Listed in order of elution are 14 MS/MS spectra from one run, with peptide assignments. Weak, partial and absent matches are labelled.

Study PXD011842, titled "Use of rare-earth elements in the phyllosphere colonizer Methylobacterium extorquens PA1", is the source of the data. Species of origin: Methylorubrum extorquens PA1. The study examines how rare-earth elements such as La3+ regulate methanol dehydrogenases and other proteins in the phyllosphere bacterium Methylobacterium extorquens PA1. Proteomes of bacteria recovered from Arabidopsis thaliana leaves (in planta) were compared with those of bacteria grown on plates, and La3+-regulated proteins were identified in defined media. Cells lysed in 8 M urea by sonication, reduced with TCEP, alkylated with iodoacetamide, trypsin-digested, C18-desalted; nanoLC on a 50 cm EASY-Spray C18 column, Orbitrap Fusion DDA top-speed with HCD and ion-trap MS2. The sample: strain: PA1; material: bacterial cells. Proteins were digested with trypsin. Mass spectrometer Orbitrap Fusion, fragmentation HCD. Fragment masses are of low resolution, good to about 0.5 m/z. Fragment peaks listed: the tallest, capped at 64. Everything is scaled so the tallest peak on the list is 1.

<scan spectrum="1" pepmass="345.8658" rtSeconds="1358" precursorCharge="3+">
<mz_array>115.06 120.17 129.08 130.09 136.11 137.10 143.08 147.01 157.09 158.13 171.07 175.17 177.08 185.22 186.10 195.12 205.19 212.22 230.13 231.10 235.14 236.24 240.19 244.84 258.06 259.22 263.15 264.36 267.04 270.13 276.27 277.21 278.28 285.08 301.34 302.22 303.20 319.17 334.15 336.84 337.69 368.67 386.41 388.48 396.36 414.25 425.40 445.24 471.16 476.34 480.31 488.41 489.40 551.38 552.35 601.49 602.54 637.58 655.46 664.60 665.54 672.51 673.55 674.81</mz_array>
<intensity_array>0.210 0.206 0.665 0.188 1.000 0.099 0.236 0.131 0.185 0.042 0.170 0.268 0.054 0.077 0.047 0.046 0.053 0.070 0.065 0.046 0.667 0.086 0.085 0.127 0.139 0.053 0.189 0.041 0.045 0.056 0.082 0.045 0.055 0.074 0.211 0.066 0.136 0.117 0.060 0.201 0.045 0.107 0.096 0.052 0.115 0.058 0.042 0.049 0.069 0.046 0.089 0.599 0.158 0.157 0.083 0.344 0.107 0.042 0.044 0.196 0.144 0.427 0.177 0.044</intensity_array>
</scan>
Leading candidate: AATKLAGFEK
Probability correct: 0.95
Runners-up: none found
Protein: Formate--tetrahydrofolate ligase (fhs, A9VZT0); Taxon: Methylorubrum extorquens
Ions assigned: a2 = 115.06; immonium F = 120.17; y1-H2O = 129.08; b2 = 143.08; y1 = 147.01; y2 or y5(2+) = 276.27; b9(2+) = 445.24; y4 = 480.31; y5 = 551.38; y6 = 664.60

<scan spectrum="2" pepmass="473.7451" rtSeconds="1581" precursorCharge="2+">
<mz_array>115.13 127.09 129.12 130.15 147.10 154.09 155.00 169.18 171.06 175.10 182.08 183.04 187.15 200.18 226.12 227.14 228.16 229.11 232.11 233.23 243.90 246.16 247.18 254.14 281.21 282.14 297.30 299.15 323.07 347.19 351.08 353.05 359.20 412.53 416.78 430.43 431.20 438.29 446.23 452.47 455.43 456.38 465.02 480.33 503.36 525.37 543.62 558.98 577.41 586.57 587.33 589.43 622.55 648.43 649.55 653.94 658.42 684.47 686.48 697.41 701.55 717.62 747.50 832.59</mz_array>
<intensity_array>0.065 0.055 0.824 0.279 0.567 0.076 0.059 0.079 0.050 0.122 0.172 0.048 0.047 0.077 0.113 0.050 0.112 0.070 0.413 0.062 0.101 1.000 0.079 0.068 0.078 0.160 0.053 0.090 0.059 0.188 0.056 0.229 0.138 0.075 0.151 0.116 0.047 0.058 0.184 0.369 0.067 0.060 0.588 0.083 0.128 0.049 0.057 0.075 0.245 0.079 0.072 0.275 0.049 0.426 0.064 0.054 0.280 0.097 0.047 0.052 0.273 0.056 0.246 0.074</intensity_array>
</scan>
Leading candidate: QAVAMVDGR
Probability correct: 0.98
Runners-up: none found
Ions assigned: y1 = 175.10; b2-H2O = 182.08; b2 = 200.18; y2 = 232.11; b3-H2O = 281.21; b3-NH3 = 282.14; b3 = 299.15; y3 = 347.19; y4 = 446.23; prec-H2O(2+) = 465.02; y5 = 577.41; y6 = 648.43; y6+i = 649.55; b7-H2O = 697.41; y7 = 747.50

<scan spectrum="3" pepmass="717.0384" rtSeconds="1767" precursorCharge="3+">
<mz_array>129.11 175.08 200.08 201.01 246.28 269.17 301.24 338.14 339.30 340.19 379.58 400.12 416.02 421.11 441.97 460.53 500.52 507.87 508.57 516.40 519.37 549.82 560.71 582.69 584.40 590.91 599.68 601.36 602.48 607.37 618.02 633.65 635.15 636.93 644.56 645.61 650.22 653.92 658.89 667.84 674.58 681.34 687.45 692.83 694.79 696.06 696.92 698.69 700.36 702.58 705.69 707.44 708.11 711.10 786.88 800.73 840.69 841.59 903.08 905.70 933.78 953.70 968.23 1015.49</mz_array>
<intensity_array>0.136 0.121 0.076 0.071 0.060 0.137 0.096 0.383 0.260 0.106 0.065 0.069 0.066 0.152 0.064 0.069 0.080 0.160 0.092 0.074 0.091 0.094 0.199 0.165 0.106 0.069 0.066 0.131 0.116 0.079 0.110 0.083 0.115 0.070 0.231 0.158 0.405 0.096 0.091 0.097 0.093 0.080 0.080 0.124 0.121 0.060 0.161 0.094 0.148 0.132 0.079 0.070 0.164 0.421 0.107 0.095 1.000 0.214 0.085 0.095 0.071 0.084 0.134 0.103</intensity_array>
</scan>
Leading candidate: none found

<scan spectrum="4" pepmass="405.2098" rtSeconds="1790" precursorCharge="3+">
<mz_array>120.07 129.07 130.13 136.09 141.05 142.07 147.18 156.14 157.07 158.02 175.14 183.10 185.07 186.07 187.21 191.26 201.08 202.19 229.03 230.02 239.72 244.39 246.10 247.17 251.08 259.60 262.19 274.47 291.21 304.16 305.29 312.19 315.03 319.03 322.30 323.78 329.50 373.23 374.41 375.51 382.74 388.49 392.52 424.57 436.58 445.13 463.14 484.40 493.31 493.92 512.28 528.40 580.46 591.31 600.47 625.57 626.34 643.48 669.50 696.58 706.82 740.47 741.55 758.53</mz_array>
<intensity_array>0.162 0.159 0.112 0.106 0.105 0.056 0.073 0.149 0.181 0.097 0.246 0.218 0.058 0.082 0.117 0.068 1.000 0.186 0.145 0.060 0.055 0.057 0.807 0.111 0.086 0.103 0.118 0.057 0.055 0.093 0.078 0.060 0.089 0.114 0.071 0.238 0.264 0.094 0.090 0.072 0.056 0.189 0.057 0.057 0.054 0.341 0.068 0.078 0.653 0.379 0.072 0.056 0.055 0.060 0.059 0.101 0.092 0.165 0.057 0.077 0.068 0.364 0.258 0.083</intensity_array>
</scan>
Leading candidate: DIPIEERDAR
Probability correct: 0.90
Runners-up: none found
Protein: Methylthioribose-1-phosphate isomerase (mtnA, B7KZ66); Taxon: Methylorubrum extorquens
Ions assigned: y1-H2O = 157.07; y1 = 175.14; a2 = 201.08; b2 = 229.03; y2 = 246.10; y5(2+) = 323.78; y6(2+) = 388.49; y7(2+) = 445.13; y8(2+) = 493.31

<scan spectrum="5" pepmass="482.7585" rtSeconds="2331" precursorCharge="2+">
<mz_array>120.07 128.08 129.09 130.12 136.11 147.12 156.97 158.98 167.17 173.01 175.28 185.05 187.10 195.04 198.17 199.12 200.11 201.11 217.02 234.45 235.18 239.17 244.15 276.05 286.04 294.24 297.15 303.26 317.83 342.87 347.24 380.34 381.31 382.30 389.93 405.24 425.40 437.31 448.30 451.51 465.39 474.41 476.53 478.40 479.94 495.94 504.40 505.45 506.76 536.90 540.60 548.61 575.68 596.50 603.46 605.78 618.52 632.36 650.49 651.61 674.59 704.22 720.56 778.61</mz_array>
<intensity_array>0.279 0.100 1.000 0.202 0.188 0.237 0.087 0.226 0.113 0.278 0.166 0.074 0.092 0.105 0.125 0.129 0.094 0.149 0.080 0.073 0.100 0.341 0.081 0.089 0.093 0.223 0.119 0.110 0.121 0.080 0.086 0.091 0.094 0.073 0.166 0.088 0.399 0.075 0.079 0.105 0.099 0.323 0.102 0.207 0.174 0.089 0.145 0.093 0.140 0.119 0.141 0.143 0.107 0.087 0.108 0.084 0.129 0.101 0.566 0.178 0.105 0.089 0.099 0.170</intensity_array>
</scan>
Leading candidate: QALAAYAEK
Probability correct: 0.25
Runners-up: LATSAMTAAK - 0.10
The evidence is split between these peptides.
Ions assigned, assuming the first: y1-H2O = 129.09; immonium Y = 136.11; y1 = 147.12; y2 = 276.05; y3 = 347.24; b5-H2O = 437.31; b6 = 618.52

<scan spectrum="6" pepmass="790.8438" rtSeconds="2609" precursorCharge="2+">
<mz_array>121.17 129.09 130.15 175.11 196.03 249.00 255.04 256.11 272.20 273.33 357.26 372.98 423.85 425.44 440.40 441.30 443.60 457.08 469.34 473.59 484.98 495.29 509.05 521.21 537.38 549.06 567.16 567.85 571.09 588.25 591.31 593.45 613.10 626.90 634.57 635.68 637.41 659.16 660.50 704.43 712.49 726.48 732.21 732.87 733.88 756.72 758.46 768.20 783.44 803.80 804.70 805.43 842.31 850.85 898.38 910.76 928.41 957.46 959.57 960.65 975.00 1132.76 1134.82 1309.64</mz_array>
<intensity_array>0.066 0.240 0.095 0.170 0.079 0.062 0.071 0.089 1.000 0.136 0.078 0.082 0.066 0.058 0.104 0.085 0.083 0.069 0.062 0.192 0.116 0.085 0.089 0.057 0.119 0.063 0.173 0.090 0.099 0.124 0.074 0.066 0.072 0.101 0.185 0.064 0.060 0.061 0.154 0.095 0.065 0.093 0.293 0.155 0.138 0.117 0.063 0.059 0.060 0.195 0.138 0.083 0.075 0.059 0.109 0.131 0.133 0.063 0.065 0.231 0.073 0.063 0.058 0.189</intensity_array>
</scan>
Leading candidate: unassigned

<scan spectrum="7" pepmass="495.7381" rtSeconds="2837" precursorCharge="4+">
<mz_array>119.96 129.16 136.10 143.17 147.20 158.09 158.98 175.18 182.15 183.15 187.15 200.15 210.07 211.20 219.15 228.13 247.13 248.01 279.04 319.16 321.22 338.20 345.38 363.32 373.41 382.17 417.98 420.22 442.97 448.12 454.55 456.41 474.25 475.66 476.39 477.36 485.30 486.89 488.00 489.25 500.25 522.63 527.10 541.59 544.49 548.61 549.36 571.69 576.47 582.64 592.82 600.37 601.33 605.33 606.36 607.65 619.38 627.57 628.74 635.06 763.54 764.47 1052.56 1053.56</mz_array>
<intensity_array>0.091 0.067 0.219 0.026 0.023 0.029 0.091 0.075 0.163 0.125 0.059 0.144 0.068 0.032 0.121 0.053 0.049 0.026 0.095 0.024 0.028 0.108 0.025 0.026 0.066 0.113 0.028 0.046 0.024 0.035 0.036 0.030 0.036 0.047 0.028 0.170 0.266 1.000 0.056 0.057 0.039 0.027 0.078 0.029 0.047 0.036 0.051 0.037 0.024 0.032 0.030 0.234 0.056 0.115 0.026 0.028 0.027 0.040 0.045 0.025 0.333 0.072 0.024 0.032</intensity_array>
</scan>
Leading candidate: ARGRAAAGTADVPGSGEGDGHA
Probability correct: 0.45
Runners-up: none found
Ions assigned: a2 or y4(2+) = 200.15; b2 = 228.13; y4-NH3 = 382.17

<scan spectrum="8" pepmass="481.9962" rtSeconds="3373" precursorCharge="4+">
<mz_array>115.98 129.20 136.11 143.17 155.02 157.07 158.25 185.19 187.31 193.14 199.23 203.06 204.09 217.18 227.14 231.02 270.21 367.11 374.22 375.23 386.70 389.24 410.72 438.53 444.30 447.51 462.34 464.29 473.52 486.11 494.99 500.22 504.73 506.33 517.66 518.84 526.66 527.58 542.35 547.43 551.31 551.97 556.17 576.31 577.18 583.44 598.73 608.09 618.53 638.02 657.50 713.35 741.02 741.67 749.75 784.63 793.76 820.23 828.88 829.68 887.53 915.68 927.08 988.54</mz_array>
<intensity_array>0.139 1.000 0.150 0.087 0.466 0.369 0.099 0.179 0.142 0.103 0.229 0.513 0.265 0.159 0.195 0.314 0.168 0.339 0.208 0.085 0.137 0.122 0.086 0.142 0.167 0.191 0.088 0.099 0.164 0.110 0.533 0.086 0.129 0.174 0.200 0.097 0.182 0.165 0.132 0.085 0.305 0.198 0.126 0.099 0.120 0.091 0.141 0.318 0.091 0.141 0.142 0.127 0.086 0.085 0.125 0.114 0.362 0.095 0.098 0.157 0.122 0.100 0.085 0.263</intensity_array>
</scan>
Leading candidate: unknown

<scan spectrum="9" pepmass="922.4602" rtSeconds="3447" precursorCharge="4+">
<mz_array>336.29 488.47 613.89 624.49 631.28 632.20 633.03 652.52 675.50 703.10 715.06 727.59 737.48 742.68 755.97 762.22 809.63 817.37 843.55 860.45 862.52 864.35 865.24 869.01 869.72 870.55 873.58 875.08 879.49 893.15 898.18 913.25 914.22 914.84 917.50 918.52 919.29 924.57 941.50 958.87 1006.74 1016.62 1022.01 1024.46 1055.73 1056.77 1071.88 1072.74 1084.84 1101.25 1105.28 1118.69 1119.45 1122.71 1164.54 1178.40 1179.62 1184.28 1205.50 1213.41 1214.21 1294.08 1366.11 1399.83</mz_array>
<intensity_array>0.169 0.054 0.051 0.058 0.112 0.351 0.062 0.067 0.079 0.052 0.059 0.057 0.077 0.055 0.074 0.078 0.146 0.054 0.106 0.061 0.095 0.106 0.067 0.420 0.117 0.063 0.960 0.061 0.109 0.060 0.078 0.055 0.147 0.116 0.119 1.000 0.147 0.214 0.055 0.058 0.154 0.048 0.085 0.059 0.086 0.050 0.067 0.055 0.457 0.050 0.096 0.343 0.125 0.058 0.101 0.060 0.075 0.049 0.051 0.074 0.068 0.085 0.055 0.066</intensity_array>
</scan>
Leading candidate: not identified

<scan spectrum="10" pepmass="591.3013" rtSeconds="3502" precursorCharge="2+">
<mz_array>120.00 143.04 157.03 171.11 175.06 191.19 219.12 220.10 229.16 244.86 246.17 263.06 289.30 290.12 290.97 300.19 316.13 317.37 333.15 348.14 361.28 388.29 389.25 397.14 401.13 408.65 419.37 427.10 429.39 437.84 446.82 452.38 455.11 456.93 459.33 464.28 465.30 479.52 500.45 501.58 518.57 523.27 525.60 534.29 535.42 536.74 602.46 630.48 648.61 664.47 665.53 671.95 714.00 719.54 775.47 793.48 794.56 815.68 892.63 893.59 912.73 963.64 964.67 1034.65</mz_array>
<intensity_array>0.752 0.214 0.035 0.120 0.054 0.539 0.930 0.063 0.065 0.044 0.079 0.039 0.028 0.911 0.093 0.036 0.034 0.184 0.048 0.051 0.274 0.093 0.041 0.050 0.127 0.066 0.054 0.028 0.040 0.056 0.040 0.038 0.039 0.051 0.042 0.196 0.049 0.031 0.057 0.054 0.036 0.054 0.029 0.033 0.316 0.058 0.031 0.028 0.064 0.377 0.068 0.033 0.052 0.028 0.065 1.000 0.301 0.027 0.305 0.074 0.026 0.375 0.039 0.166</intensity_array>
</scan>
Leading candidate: no confident match

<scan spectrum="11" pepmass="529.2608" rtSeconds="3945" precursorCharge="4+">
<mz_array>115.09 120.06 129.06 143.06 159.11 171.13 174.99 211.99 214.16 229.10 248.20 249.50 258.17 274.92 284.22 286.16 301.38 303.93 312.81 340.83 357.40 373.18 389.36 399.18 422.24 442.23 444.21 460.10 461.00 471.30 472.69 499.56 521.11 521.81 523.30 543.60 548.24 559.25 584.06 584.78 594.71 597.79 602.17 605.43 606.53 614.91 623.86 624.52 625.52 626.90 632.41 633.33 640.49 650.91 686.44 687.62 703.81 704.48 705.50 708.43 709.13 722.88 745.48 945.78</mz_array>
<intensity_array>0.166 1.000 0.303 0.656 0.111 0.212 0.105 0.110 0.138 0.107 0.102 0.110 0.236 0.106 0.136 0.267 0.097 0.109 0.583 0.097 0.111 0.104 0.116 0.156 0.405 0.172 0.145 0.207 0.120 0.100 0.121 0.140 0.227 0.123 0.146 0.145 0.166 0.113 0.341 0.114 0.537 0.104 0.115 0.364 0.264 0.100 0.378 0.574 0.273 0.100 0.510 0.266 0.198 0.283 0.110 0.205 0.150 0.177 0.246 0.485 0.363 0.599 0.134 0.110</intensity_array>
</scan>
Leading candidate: no peptide assigned

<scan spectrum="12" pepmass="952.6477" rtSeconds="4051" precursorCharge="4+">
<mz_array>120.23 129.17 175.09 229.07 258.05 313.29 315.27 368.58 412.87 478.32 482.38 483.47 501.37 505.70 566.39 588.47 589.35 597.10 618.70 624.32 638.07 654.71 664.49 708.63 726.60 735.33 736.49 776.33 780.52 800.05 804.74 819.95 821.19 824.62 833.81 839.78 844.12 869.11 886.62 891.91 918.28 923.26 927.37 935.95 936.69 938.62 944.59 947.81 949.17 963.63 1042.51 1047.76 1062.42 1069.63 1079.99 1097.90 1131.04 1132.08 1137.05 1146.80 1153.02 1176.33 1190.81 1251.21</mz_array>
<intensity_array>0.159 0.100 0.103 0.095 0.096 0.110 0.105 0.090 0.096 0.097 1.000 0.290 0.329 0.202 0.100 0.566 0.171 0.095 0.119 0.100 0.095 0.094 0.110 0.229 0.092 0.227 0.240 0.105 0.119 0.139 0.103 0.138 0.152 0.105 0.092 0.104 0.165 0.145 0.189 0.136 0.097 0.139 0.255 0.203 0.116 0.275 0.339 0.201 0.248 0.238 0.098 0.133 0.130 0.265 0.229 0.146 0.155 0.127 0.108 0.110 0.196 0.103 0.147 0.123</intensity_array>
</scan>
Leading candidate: unidentified

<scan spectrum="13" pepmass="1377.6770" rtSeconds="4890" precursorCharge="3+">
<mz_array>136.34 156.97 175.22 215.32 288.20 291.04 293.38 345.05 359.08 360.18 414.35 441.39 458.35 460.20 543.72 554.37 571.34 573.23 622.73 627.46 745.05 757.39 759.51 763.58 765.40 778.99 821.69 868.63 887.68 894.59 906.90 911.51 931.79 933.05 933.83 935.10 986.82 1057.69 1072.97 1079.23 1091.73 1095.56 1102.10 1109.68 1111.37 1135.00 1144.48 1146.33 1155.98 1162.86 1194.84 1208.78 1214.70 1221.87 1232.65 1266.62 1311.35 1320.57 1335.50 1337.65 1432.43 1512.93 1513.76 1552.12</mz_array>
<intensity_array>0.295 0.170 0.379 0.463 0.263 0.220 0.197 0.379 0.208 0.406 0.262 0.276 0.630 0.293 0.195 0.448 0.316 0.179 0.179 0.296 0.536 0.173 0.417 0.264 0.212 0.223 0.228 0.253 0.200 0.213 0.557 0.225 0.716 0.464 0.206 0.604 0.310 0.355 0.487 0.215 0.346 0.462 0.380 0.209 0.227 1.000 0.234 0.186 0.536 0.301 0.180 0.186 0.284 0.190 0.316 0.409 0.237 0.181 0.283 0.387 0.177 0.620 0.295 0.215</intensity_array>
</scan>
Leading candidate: unassigned

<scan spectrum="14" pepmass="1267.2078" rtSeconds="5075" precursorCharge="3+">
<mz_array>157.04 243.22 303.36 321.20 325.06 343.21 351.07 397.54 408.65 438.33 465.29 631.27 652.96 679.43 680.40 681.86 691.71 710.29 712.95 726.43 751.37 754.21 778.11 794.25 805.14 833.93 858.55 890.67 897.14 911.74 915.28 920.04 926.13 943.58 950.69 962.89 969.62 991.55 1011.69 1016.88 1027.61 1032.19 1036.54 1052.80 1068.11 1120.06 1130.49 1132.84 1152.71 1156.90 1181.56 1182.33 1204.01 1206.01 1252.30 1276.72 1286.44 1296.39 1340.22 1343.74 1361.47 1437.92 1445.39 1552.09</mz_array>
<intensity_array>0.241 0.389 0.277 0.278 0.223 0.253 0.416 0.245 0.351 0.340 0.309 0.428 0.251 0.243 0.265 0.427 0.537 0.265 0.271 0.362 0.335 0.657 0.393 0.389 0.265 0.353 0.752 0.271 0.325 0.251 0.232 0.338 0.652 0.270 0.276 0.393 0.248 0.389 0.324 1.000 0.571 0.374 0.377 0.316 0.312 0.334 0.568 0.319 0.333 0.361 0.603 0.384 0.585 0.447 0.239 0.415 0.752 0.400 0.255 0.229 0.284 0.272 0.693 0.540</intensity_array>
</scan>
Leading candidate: unknown